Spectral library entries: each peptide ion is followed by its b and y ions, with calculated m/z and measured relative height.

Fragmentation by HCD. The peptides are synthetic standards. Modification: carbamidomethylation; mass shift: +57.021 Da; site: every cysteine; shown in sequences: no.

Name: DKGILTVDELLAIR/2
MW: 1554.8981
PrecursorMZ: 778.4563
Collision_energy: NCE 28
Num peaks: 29
175.119 14 y1
244.129 33 b2
288.203 6 y2
301.151 24 b3
359.240 14 y3
414.235 58 b4
415.243 5 y7²⁺
472.324 8 y4
527.319 37 b5
571.843 1 y10²⁺
585.408 8 y5
599.340 1 b11²⁺
628.366 13 b6
691.401 1 b13²⁺
714.451 18 y6
720.943 23 y13²⁺
727.435 11 b7
829.478 41 y7
842.462 6 b8
928.546 39 y8
971.504 2 b9
1029.594 86 y9
1084.589 2 b10
1142.678 100 y10
1197.672 3 b11
1255.762 10 y11
1268.710 2 b12
1312.783 45 y12
1381.794 3 b13

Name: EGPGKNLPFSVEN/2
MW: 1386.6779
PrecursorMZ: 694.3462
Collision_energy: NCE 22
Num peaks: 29
133.061 22 y1
187.071 1 b2
262.103 72 y2
284.124 1 b3
341.146 2 b4
361.172 18 y3
397.214 1 b8²⁺
448.204 21 y4
469.241 4 b5
470.748 3 b9²⁺
514.264 19 b10²⁺
563.798 20 b11²⁺
583.283 3 b6
595.272 5 y5
601.314 52 y11²⁺
628.320 83 b12²⁺
629.825 7 y12²⁺
692.325 100 y6
696.367 65 b7
793.420 3 b8
805.409 4 y7
919.452 2 y8
940.489 16 b9
1027.521 12 b10
1047.547 1 y9
1104.568 1 y10
1126.589 36 b11
1201.621 1 y11
1255.632 6 b12

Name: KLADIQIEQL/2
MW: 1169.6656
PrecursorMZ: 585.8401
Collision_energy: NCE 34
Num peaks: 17
132.102 29 y1
242.186 4 b2
260.160 27 y2
271.171 1 b5²⁺
313.223 10 b3
335.200 16 b6²⁺
389.203 4 y3
391.742 4 b7²⁺
428.250 20 b4
456.263 2 b8²⁺
502.287 2 y4
541.334 44 b5
630.346 1 y5
669.393 100 b6
782.477 66 b7
911.520 45 b8
1039.578 12 b9

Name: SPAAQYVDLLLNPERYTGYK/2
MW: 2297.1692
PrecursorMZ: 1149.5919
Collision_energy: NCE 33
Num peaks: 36
147.113 13 y1
185.092 24 b2
256.129 65 b3
310.176 9 y2
327.166 50 b4
367.198 27 y3
455.225 60 b5
468.245 19 y4
618.288 50 b6
631.309 15 y5
717.357 24 b7
733.904 2 y12²⁺
787.410 21 y6
791.417 3 y13²⁺
832.384 35 b8
840.951 3 y14²⁺
916.452 3 y7
922.483 9 y15²⁺
945.468 22 b9
966.497 2 b17²⁺
986.512 12 y16²⁺
1013.505 100 y8
1022.031 12 y17²⁺
1057.549 8 y18²⁺
1058.552 23 b10
1106.076 7 y19²⁺
1127.548 66 y9
1171.636 7 b11
1240.632 57 y10
1285.679 3 b12
1353.716 41 y11
1466.800 35 y12
1581.827 33 y13
1667.875 2 b15
1680.896 17 y14
1843.959 7 y15

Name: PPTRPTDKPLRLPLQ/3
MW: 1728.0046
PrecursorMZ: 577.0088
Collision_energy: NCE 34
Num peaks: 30
147.076 21 y1
195.113 1 b2
226.634 1 b4²⁺
260.160 1 y2
357.213 4 y3
383.198 8 b7²⁺
418.771 7 y7²⁺
447.246 9 b8²⁺
452.262 1 b4
470.297 1 y4
482.819 1 y8²⁺
495.772 1 b9²⁺
552.314 1 b10²⁺
626.398 2 y5
630.365 3 b11²⁺
639.382 1 y11²⁺
686.907 4 b12²⁺
717.433 1 y12²⁺
735.433 2 b13²⁺
739.482 4 y6
765.389 8 b7
767.957 8 y13²⁺
791.975 13 b14²⁺
816.483 100 y14²⁺
836.535 22 y7
893.484 5 b8
964.630 11 y8
1079.657 1 y9
1259.722 1 b11
1277.758 2 y11

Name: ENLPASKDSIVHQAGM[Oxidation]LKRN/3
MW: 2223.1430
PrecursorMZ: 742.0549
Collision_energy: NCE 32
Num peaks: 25
133.061 6 y1
244.093 100 b2
289.162 5 y2
357.177 12 b3
417.257 3 y3
530.341 6 y4
535.780 16 y9²⁺
585.314 8 y10²⁺
646.336 4 b12²⁺
685.372 14 y12²⁺
710.365 6 b13²⁺
734.398 12 y6
742.886 14 y13²⁺
745.884 2 b14²⁺
805.435 20 y7
806.933 10 y14²⁺
850.449 16 y15²⁺
885.968 16 y16²⁺
933.493 20 y8
934.494 87 y17²⁺
991.036 5 y18²⁺
1055.537 4 b10
1070.552 13 y9
1154.605 4 b11
1169.621 4 y10

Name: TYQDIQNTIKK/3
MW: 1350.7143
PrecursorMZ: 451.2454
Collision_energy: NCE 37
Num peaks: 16
147.113 58 y1
245.173 1 y4²⁺
265.118 33 b2
275.208 100 y2
366.224 4 y6²⁺
388.292 27 y3
393.177 8 b3
422.766 6 y7²⁺
480.280 4 y8²⁺
489.340 29 y4
508.204 22 b4
603.382 50 y5
621.288 3 b5
731.441 37 y6
844.525 19 y7
959.552 21 y8

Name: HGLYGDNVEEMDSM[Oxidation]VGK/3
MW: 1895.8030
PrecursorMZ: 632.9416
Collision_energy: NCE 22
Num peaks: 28
147.113 8 y1
204.134 34 y2
303.203 13 y3
308.172 3 b3
379.167 19 b7²⁺
392.172 7 y7²⁺
428.701 40 b8²⁺
450.238 8 y4
456.694 7 y8²⁺
471.235 8 b4
493.222 24 b9²⁺
521.215 10 y9²⁺
528.257 4 b5
537.270 17 y5
557.744 12 b10²⁺
570.749 5 y10²⁺
643.283 14 b6
652.297 50 y6
757.326 100 b7
783.338 46 y7
797.811 3 b14²⁺
847.345 4 b15²⁺
856.395 60 b8
912.380 66 y8
985.437 27 b9
1041.423 73 y9
1114.480 22 b10
1245.521 4 b11

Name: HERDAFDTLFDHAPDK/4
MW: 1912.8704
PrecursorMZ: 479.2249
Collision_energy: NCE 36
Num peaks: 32
147.113 26 y1
212.109 4 b3²⁺
262.140 23 y2
267.109 7 b2
269.622 21 b4²⁺
284.148 11 y5²⁺
305.141 11 b5²⁺
341.661 2 y6²⁺
359.193 51 y3
378.675 14 b6²⁺
415.196 5 y7²⁺
423.210 1 b3
430.230 30 y4
436.188 100 b7²⁺
471.738 2 y8²⁺
486.712 73 b8²⁺
495.557 9 b12³⁺
538.237 8 b4
543.254 22 b9²⁺
567.289 10 y5
609.274 9 b5
616.788 5 b10²⁺
674.302 31 b11²⁺
682.315 9 y6
742.831 1 b12²⁺
756.342 10 b6
829.384 8 y7
871.369 42 b7
942.468 1 y8
972.417 22 b8
1085.501 10 b9
1347.596 5 b11

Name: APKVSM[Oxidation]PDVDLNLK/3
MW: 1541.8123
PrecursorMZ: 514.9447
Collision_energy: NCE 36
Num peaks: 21
147.113 48 y1
169.097 27 b2
244.166 4 y4²⁺
260.197 41 y2
297.192 13 b3
315.668 7 b6²⁺
374.240 50 y3
396.261 24 b4
421.707 17 b8²⁺
457.253 29 y8²⁺
483.293 39 b5
487.324 78 y4
602.351 97 y5
630.328 66 b6
701.419 100 y6
736.395 5 y13²⁺
816.446 54 y7
842.408 12 b8
913.499 81 y8
1056.503 4 b10
1147.566 4 y10

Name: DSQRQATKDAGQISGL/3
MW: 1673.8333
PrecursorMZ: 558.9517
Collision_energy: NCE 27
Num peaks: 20
132.102 70 y1
189.123 100 y2
203.066 3 b2
276.155 54 y3
308.146 3 b5²⁺
389.239 6 y4
394.188 2 b7²⁺
487.226 10 b4
515.749 7 b9²⁺
530.785 2 y11²⁺
551.268 8 b10²⁺
579.779 11 b11²⁺
615.284 12 b5
643.808 86 b12²⁺
700.350 59 b13²⁺
743.866 35 b14²⁺
772.377 36 b15²⁺
787.369 31 b7
915.464 7 b8
1030.491 6 b9